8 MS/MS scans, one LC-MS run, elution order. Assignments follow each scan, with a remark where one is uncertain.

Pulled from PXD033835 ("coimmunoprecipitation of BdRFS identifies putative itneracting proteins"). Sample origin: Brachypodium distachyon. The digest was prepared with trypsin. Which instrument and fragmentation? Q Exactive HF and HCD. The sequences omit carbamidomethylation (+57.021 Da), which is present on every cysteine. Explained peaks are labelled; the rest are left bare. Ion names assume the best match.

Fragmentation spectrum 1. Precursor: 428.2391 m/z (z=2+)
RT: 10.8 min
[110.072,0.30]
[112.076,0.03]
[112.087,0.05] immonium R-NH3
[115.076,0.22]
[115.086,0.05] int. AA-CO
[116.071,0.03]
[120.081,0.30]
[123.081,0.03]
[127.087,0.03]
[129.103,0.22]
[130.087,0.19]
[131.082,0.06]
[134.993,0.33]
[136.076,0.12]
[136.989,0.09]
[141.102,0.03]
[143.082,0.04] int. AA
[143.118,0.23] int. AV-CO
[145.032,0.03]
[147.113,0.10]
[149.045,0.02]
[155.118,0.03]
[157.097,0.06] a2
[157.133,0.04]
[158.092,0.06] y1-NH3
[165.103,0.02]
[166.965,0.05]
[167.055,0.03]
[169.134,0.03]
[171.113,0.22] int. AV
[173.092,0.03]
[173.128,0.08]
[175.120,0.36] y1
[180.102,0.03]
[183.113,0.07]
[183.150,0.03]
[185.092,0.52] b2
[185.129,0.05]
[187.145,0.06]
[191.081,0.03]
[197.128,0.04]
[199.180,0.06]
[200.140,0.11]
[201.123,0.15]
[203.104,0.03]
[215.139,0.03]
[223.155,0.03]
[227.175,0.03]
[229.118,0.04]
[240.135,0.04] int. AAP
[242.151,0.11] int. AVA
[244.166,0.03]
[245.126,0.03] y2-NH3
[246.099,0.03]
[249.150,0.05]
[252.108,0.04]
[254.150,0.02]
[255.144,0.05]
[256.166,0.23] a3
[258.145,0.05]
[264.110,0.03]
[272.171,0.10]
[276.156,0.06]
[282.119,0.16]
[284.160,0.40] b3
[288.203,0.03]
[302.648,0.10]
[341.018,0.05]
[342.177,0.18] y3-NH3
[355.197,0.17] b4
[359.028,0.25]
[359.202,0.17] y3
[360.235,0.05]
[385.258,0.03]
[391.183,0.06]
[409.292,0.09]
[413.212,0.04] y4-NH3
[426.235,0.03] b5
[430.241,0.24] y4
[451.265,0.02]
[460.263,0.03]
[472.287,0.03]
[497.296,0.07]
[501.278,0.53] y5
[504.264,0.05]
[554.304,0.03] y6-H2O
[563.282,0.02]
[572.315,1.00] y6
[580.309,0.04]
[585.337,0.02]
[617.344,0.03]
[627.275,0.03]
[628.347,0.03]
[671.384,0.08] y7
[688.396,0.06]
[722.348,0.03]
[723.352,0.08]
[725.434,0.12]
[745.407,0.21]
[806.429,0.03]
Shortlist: {"(+42.01)-AAVAAAPSR": "99%"}

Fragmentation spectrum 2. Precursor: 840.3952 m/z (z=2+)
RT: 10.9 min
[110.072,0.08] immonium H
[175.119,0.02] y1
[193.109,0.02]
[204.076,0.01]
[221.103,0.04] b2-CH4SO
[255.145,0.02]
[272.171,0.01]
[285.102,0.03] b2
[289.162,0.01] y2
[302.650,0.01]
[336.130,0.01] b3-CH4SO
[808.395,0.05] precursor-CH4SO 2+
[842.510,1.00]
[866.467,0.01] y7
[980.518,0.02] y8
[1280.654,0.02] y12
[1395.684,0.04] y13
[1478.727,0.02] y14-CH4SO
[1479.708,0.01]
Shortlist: {"HM(+15.99)DGSGVNTYTLVNR": "90%"}

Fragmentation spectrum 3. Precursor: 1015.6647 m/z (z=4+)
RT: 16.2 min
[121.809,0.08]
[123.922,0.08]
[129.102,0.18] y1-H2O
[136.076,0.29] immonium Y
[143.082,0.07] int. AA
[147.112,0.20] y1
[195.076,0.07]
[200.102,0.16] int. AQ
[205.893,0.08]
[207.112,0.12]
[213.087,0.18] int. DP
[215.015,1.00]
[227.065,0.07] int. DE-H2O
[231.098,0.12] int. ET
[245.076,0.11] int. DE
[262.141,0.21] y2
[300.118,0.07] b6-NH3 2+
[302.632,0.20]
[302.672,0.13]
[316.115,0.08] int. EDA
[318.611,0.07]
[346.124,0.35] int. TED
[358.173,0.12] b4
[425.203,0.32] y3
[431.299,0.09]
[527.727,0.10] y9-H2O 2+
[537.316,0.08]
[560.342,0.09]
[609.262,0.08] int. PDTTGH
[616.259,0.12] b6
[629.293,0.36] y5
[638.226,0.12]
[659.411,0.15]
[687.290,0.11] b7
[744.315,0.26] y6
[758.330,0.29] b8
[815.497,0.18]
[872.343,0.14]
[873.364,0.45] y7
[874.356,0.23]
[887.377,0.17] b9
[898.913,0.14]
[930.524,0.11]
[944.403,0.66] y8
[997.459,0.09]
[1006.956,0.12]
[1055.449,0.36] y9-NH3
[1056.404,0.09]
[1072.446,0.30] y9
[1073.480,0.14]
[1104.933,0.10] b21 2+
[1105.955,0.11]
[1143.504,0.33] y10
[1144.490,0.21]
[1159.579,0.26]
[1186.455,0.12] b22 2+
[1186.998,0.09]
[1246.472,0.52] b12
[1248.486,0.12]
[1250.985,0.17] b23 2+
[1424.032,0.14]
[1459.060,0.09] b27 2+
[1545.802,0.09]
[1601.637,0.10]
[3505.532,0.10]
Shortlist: {"KGGDEEAAEEDDPDTTGHPQEYETEDAAQAEDGFYDK": "99%"}

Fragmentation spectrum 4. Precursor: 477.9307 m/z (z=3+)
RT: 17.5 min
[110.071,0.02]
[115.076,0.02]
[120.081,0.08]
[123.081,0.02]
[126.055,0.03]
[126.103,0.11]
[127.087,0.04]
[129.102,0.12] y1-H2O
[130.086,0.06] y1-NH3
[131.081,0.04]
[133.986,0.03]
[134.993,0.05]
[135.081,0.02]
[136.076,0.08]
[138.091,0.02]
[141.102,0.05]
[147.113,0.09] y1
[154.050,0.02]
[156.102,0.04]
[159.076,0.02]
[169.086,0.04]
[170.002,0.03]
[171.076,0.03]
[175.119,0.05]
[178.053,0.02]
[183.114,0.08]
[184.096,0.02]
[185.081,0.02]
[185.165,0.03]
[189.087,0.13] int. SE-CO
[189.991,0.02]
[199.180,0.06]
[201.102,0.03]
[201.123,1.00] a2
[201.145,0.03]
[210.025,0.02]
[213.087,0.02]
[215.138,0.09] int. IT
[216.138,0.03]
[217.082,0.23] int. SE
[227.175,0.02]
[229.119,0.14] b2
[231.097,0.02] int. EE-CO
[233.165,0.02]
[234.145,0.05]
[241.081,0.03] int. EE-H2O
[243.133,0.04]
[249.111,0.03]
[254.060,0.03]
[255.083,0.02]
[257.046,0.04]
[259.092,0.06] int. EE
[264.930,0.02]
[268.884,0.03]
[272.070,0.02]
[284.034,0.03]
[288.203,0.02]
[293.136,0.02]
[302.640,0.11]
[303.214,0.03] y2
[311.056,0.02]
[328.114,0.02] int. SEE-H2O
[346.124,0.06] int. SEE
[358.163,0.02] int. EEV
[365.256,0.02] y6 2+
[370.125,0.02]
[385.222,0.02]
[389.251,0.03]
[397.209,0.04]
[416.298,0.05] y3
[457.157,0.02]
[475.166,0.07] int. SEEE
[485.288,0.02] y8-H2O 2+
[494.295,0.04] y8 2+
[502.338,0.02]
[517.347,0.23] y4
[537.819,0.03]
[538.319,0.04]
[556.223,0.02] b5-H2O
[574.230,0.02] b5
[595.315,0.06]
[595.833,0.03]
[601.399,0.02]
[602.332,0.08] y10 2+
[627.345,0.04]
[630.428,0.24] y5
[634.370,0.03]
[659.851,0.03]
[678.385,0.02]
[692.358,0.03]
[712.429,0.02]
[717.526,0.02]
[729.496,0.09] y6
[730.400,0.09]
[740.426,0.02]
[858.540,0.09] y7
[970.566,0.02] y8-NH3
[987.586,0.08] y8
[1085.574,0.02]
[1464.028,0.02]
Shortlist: {"DLSEEEVITLRK": "98%"}

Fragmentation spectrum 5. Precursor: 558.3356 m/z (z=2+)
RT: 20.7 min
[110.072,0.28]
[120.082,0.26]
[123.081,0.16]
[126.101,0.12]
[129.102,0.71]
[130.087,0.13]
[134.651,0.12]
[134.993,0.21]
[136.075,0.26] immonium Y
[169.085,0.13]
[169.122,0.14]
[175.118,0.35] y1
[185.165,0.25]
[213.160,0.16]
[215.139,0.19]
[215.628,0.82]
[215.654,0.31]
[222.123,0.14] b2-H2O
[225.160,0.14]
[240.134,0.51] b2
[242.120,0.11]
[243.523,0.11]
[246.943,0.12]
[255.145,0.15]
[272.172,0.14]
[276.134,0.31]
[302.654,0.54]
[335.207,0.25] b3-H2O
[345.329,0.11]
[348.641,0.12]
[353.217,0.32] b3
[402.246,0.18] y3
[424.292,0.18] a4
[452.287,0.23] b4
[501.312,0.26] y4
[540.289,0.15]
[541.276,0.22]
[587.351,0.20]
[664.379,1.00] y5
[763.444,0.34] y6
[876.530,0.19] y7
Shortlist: {"(-17.03)-QKLVYVLNR": "99%"}

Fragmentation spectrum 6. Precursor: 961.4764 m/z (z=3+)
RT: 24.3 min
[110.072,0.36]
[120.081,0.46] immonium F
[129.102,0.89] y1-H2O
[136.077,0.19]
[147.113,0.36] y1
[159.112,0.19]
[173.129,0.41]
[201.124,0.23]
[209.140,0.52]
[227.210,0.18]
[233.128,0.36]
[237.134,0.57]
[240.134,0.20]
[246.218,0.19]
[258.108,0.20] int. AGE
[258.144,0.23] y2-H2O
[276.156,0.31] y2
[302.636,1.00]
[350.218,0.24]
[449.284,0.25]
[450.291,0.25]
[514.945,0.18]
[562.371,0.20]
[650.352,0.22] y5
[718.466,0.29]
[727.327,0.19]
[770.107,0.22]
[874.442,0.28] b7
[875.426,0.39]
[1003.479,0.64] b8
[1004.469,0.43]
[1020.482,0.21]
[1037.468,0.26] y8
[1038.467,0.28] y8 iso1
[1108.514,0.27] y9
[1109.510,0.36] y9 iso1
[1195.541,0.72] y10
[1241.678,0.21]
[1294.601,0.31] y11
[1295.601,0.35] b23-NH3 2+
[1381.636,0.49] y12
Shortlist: {"FIRQEAEEKAGEISVSAEEEFNIEK": "90%"}

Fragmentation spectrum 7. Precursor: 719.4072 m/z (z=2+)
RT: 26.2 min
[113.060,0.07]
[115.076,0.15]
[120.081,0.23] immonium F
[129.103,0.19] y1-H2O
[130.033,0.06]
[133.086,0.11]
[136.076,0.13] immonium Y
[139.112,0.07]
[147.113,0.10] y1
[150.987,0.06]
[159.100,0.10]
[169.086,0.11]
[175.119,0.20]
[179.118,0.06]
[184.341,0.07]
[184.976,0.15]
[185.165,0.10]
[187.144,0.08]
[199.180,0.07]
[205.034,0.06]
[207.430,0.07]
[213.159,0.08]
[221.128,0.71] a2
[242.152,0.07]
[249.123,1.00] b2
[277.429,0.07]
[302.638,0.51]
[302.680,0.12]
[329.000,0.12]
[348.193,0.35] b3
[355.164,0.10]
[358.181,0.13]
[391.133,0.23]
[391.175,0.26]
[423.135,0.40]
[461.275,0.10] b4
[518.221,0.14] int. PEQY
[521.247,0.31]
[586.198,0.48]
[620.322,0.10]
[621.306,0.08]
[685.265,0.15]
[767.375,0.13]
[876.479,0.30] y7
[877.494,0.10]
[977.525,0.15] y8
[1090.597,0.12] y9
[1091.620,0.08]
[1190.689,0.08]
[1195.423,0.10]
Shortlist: {"TFVLTPEQYIVK": "90%"}

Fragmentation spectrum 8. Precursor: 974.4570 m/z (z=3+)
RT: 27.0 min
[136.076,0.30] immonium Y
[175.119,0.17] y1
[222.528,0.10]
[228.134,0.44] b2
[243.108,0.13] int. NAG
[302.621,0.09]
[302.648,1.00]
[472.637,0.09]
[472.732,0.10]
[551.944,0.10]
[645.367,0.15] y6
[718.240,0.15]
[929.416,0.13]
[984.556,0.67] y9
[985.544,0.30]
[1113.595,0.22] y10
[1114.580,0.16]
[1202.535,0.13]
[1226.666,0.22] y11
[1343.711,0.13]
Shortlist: {"INAGYYGYYDDEDGVLEPLEAAAEKR": "60%"}